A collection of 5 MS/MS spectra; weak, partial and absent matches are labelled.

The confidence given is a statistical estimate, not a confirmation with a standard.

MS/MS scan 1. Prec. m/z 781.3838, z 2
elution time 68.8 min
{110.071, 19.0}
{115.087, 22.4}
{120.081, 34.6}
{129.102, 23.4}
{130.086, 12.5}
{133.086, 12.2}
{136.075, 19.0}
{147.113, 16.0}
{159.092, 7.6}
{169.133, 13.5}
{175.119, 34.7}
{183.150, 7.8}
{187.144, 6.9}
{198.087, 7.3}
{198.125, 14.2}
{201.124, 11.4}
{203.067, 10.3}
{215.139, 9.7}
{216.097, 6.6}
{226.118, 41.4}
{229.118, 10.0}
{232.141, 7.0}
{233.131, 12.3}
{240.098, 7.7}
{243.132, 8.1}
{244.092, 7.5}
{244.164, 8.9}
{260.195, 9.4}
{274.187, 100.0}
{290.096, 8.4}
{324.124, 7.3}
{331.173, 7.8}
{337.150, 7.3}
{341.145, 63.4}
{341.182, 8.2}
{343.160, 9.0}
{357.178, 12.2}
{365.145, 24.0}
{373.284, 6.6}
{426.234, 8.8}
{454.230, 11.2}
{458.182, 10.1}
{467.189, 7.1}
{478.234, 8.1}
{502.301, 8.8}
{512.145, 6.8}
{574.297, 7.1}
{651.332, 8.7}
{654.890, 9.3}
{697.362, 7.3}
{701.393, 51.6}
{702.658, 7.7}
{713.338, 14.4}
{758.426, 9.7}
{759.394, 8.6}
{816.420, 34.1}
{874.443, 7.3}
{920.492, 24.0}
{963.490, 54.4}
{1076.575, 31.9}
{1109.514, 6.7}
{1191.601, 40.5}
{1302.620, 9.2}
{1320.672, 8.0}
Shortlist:
1) GSPQDLFDAQLDVR selected as M+1: 90%
Identified fragments:
{110.071, 19.0} = ?
{115.087, 22.4} = ?
{120.081, 34.6} = imm(F)
{129.102, 23.4} = ?
{130.086, 12.5} = ?
{133.086, 12.2} = ?
{136.075, 19.0} = ?
{147.113, 16.0} = ?
{159.092, 7.6} = ?
{169.133, 13.5} = ?
{175.119, 34.7} = y(1)
{183.150, 7.8} = ?
{187.144, 6.9} = ?
{198.087, 7.3} = ?
{198.125, 14.2} = ?
{201.124, 11.4} = ?
{203.067, 10.3} = ?
{215.139, 9.7} = ?
{216.097, 6.6} = ?
{226.118, 41.4} = ?
{229.118, 10.0} = ?
{232.141, 7.0} = ?
{233.131, 12.3} = ?
{240.098, 7.7} = ?
{243.132, 8.1} = ?
{244.092, 7.5} = ?
{244.164, 8.9} = ?
{260.195, 9.4} = ?
{274.187, 100.0} = y(2)
{290.096, 8.4} = ?
{324.124, 7.3} = ?
{331.173, 7.8} = ?
{337.150, 7.3} = ?
{341.145, 63.4} = internal PQD
{341.182, 8.2} = ?
{343.160, 9.0} = ?
{357.178, 12.2} = internal QDL
{365.145, 24.0} = ?
{373.284, 6.6} = ?
{426.234, 8.8} = ?
{454.230, 11.2} = internal PQDL
{458.182, 10.1} = ?
{467.189, 7.1} = b(5)-H2O
{478.234, 8.1} = ?
{502.301, 8.8} = y(4)
{512.145, 6.8} = ?
{574.297, 7.1} = ?
{651.332, 8.7} = y(11)-H2O(2+)
{654.890, 9.3} = ?
{697.362, 7.3} = ?
{701.393, 51.6} = y(6)
{702.658, 7.7} = ?
{713.338, 14.4} = ?
{758.426, 9.7} = ?
{759.394, 8.6} = ?
{816.420, 34.1} = y(7)
{874.443, 7.3} = ?
{920.492, 24.0} = ?
{963.490, 54.4} = y(8)
{1076.575, 31.9} = y(9)
{1109.514, 6.7} = ?
{1191.601, 40.5} = y(10)
{1302.620, 9.2} = y(11)-NH3
{1320.672, 8.0} = ?

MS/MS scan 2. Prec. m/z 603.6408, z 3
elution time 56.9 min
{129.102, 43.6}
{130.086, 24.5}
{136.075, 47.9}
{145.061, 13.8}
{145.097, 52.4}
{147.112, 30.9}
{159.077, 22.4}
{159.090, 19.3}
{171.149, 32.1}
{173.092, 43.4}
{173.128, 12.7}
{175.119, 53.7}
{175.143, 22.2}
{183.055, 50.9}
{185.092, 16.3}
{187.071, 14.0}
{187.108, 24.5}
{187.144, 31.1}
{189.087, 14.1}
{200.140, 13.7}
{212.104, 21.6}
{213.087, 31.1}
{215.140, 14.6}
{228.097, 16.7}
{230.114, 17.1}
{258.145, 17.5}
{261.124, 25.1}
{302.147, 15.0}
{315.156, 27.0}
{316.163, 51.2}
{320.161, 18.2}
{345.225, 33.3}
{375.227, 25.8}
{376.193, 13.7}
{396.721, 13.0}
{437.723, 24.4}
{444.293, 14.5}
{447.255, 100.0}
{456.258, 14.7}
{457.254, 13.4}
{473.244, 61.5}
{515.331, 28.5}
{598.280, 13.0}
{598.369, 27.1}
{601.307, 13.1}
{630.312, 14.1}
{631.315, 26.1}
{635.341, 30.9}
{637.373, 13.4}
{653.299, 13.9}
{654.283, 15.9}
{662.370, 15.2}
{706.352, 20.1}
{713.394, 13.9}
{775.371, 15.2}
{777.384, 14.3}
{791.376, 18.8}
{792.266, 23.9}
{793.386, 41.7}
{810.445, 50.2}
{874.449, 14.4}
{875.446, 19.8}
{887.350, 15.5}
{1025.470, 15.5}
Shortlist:
1) TAFATLSAGNPDM[Oxidation]AVAVR selected as M+1: 99%
Identified fragments:
{129.102, 43.6} = ?
{130.086, 24.5} = ?
{136.075, 47.9} = ?
{145.061, 13.8} = ?
{145.097, 52.4} = a(2)
{147.112, 30.9} = ?
{159.077, 22.4} = ?
{159.090, 19.3} = ?
{171.149, 32.1} = ?
{173.092, 43.4} = b(2)
{173.128, 12.7} = ?
{175.119, 53.7} = y(1)
{175.143, 22.2} = ?
{183.055, 50.9} = ?
{185.092, 16.3} = ?
{187.071, 14.0} = ?
{187.108, 24.5} = ?
{187.144, 31.1} = ?
{189.087, 14.1} = ?
{200.140, 13.7} = ?
{212.104, 21.6} = ?
{213.087, 31.1} = ?
{215.140, 14.6} = ?
{228.097, 16.7} = ?
{230.114, 17.1} = ?
{258.145, 17.5} = ?
{261.124, 25.1} = ?
{302.147, 15.0} = b(3)-H2O
{315.156, 27.0} = ?
{316.163, 51.2} = ?
{320.161, 18.2} = b(3)
{345.225, 33.3} = y(3)
{375.227, 25.8} = ?
{376.193, 13.7} = ?
{396.721, 13.0} = ?
{437.723, 24.4} = y(8)(2+)
{444.293, 14.5} = y(4)
{447.255, 100.0} = ?
{456.258, 14.7} = ?
{457.254, 13.4} = ?
{473.244, 61.5} = ?
{515.331, 28.5} = y(5)
{598.280, 13.0} = ?
{598.369, 27.1} = y(6)-CH4SO
{601.307, 13.1} = ?
{630.312, 14.1} = ?
{631.315, 26.1} = ?
{635.341, 30.9} = ?
{637.373, 13.4} = ?
{653.299, 13.9} = ?
{654.283, 15.9} = ?
{662.370, 15.2} = y(6)
{706.352, 20.1} = ?
{713.394, 13.9} = y(7)-CH4SO
{775.371, 15.2} = ?
{777.384, 14.3} = ?
{791.376, 18.8} = ?
{792.266, 23.9} = ?
{793.386, 41.7} = ?
{810.445, 50.2} = y(8)-CH4SO
{874.449, 14.4} = y(8)
{875.446, 19.8} = y(8) 13C
{887.350, 15.5} = ?
{1025.470, 15.5} = ?

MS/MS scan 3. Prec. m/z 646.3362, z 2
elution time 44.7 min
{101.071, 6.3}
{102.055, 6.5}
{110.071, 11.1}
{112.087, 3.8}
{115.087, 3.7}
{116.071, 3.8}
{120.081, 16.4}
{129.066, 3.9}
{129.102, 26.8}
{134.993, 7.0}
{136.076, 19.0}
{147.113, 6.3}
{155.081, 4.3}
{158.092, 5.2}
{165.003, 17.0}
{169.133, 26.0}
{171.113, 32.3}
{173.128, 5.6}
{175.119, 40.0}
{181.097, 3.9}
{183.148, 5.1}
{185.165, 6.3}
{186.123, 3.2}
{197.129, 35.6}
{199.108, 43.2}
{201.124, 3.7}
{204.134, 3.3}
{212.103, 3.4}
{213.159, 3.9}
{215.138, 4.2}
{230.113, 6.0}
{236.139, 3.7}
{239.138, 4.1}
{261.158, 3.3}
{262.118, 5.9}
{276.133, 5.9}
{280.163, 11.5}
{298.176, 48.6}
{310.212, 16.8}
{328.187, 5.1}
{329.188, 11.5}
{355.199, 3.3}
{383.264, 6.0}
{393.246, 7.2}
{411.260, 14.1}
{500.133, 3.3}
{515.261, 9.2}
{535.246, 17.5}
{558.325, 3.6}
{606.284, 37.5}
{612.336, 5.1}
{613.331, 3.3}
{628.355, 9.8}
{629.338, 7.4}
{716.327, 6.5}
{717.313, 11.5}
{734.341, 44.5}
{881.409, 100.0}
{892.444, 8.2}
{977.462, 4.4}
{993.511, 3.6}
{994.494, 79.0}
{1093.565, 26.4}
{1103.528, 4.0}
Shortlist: no peptide assigned

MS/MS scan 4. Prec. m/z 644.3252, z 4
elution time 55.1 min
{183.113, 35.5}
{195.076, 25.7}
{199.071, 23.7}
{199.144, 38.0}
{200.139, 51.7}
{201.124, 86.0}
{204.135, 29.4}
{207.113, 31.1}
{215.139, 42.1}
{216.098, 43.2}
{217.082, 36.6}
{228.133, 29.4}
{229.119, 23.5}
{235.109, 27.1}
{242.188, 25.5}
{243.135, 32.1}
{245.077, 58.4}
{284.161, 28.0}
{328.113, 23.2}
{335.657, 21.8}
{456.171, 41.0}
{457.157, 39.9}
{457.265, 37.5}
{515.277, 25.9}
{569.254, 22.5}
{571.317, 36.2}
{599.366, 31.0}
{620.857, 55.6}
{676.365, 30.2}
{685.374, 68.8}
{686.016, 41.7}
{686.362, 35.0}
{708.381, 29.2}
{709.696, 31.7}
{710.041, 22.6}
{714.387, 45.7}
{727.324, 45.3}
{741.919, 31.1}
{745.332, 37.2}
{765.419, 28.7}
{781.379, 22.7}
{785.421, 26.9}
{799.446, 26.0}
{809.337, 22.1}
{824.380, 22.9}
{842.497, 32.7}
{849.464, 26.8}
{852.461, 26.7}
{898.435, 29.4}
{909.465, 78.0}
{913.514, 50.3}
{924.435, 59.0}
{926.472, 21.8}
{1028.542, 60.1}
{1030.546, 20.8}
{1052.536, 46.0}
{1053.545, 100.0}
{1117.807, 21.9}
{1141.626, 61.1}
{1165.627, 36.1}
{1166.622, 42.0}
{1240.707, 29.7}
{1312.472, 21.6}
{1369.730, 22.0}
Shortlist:
1) QTDELTGMTNIEVLDAKDRPAAGK selected as M+1: 90%
2) QTDELTGMTN[Deamidated]IEVLDAKDRPAAGK: 5%
Deamidation and a 13C precursor both add about 1 Da.
Identified fragments for the first candidate:
{183.113, 35.5} = ?
{195.076, 25.7} = ?
{199.071, 23.7} = ?
{199.144, 38.0} = ?
{200.139, 51.7} = ?
{201.124, 86.0} = ?
{204.135, 29.4} = y(2)
{207.113, 31.1} = ?
{215.139, 42.1} = ?
{216.098, 43.2} = ?
{217.082, 36.6} = ?
{228.133, 29.4} = ?
{229.119, 23.5} = ?
{235.109, 27.1} = ?
{242.188, 25.5} = ?
{243.135, 32.1} = ?
{245.077, 58.4} = ?
{284.161, 28.0} = ?
{328.113, 23.2} = b(3)-NH3
{335.657, 21.8} = ?
{456.171, 41.0} = b(4)-H2O
{457.157, 39.9} = b(4)-NH3
{457.265, 37.5} = y(9)(2+)
{515.277, 25.9} = ?
{569.254, 22.5} = b(5)-H2O
{571.317, 36.2} = y(11)(2+)
{599.366, 31.0} = y(6)
{620.857, 55.6} = y(12)(2+)
{676.365, 30.2} = y(13)-H2O(2+)
{685.374, 68.8} = y(13)(2+)
{686.016, 41.7} = ?
{686.362, 35.0} = ?
{708.381, 29.2} = ?
{709.696, 31.7} = ?
{710.041, 22.6} = ?
{714.387, 45.7} = y(7)
{727.324, 45.3} = b(7)-H2O
{741.919, 31.1} = y(14)(2+)
{745.332, 37.2} = b(7)
{765.419, 28.7} = ?
{781.379, 22.7} = ?
{785.421, 26.9} = ?
{799.446, 26.0} = ?
{809.337, 22.1} = ?
{824.380, 22.9} = ?
{842.497, 32.7} = y(8)
{849.464, 26.8} = y(16)(2+)
{852.461, 26.7} = ?
{898.435, 29.4} = ?
{909.465, 78.0} = ?
{913.514, 50.3} = y(9)
{924.435, 59.0} = ?
{926.472, 21.8} = ?
{1028.542, 60.1} = y(10)
{1030.546, 20.8} = ?
{1052.536, 46.0} = ?
{1053.545, 100.0} = ?
{1117.807, 21.9} = ?
{1141.626, 61.1} = y(11)
{1165.627, 36.1} = ?
{1166.622, 42.0} = ?
{1240.707, 29.7} = y(12)
{1312.472, 21.6} = ?
{1369.730, 22.0} = y(13)

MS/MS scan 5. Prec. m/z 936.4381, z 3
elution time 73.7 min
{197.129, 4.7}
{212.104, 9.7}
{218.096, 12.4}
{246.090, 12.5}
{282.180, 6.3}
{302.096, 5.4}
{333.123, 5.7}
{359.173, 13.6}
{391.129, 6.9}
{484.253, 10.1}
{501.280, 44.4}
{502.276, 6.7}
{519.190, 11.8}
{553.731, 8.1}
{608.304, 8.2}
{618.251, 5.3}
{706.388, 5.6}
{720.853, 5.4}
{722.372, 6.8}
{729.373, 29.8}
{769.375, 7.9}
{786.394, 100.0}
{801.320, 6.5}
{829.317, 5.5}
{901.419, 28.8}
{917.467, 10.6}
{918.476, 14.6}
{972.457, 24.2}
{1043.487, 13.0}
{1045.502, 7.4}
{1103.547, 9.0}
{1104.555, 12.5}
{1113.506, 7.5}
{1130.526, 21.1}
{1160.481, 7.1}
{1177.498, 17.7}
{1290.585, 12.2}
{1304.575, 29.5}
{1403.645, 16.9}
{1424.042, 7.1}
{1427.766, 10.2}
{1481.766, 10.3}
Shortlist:
1) SWRESAGEVSSNIVWDYGHC[Carbamidomethyl]TIPR selected as M+1: 60%
Identified fragments:
{197.129, 4.7} = ?
{212.104, 9.7} = ?
{218.096, 12.4} = ?
{246.090, 12.5} = ?
{282.180, 6.3} = ?
{302.096, 5.4} = ?
{333.123, 5.7} = ?
{359.173, 13.6} = b(6)(2+)
{391.129, 6.9} = ?
{484.253, 10.1} = ?
{501.280, 44.4} = ?
{502.276, 6.7} = ?
{519.190, 11.8} = ?
{553.731, 8.1} = ?
{608.304, 8.2} = ?
{618.251, 5.3} = ?
{706.388, 5.6} = ?
{720.853, 5.4} = ?
{722.372, 6.8} = ?
{729.373, 29.8} = ?
{769.375, 7.9} = ?
{786.394, 100.0} = ?
{801.320, 6.5} = ?
{829.317, 5.5} = ?
{901.419, 28.8} = ?
{917.467, 10.6} = ?
{918.476, 14.6} = ?
{972.457, 24.2} = ?
{1043.487, 13.0} = ?
{1045.502, 7.4} = y(18)(2+)
{1103.547, 9.0} = ?
{1104.555, 12.5} = ?
{1113.506, 7.5} = ?
{1130.526, 21.1} = ?
{1160.481, 7.1} = ?
{1177.498, 17.7} = ?
{1290.585, 12.2} = b(12)
{1304.575, 29.5} = ?
{1403.645, 16.9} = ?
{1424.042, 7.1} = ?
{1427.766, 10.2} = ?
{1481.766, 10.3} = ?

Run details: enzyme=trypsin. Data were collected with HCD fragmentation on Q Exactive.